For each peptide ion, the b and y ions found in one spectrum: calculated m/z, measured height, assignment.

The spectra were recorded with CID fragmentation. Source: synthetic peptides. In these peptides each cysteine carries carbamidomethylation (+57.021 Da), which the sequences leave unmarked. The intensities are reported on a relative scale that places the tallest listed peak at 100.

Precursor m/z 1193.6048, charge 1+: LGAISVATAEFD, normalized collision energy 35
410.156 17 y3
442.266 2 b5
481.193 29 y4
541.334 21 b6
582.241 37 y5
612.372 15 b7
653.278 63 y6
713.419 12 b8
752.346 8 y7
784.456 33 b9
839.378 14 y8
913.499 100 b10
1023.499 5 y10
1060.567 87 b11

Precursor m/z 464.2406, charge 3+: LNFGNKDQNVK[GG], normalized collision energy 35
228.134 17 b2
261.156 17 y1
360.224 5 y2
375.203 7 b3
395.198 2 b7(2+)
423.227 2 y6(2+)
432.224 3 b4
474.267 4 y3
480.249 3 y7(2+)
508.760 19 y8(2+)
516.249 3 b9(2+)
546.267 2 b5
565.783 7 b10(2+)
582.294 100 y9(2+)
602.326 5 y4
639.315 31 y10(2+)

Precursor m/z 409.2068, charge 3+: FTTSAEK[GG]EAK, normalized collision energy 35
147.113 3 y1
218.150 14 y2
249.123 18 b2
295.169 6 y4(2+)
347.193 12 y3
350.171 17 b3
359.690 5 y5(2+)
395.209 9 y6(2+)
437.203 1 b4
438.725 5 y7(2+)
489.249 100 y8(2+)
504.735 6 b8(2+)
508.240 5 b5
539.772 18 y9(2+)
540.254 11 b9(2+)
589.330 7 y4
637.283 2 b6
718.373 2 y5
789.410 3 y6

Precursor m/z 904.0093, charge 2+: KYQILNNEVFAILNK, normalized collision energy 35
261.156 9 y2
292.166 4 b2
374.240 51 y3
402.753 4 y7(2+)
420.224 3 b3
437.743 1 b7(2+)
467.274 2 y8(2+)
487.324 29 y4
502.264 2 b8(2+)
524.295 2 y9(2+)
533.308 2 b4
558.361 36 y5
581.317 3 y10(2+)
625.332 2 b10(2+)
637.859 2 y11(2+)
646.392 2 b5
660.851 8 b11(2+)
694.401 1 y12(2+)
705.429 61 y6
717.393 13 b12(2+)
758.430 6 y13(2+)
760.435 68 b6
773.935 11 b13(2+)
804.498 36 y7
830.956 9 b14(2+)
839.962 11 y14(2+)
874.478 21 b7
933.540 30 y8
1003.521 19 b8
1047.583 100 y9
1102.589 39 b9
1161.626 43 y10
1249.658 29 b10
1274.710 30 y11
1320.695 32 b11
1433.779 82 b12
1546.863 30 b13
1660.906 3 b14

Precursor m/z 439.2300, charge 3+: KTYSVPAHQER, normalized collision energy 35
175.119 6 y1
230.150 3 b2
285.143 26 y4(2+)
304.162 5 y2
338.687 2 b6(2+)
369.188 60 y6(2+)
374.205 1 b7(2+)
393.213 1 b3
418.722 12 y7(2+)
432.220 21 y3
442.735 1 b8(2+)
462.238 16 y8(2+)
480.245 2 b4
506.764 4 b9(2+)
543.770 47 y9(2+)
569.279 14 y4
571.285 15 b10(2+)
579.314 12 b5
594.294 100 y10(2+)
640.316 6 y5
737.369 49 y6
747.404 5 b7
836.437 2 y7
923.469 5 y8

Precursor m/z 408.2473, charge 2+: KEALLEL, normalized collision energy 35
132.102 21 y1
258.145 1 b2
261.145 18 y2
278.179 1 b5(2+)
329.182 5 b3
342.700 15 b6(2+)
374.229 10 y3
442.266 14 b4
487.313 4 y4
555.350 45 b5
558.350 2 y5
684.393 100 b6

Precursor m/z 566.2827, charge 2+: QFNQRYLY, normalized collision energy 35
182.081 21 y1
276.134 4 b2
295.165 13 y2
337.672 4 b5(2+)
390.177 4 b3
419.204 19 b6(2+)
428.719 4 y6(2+)
458.229 10 y3
475.746 100 b7(2+)
502.253 2 y7(2+)
518.236 3 b4
614.330 10 y4
674.337 4 b5
742.388 4 y5
837.400 11 b6
856.431 18 y6
950.484 12 b7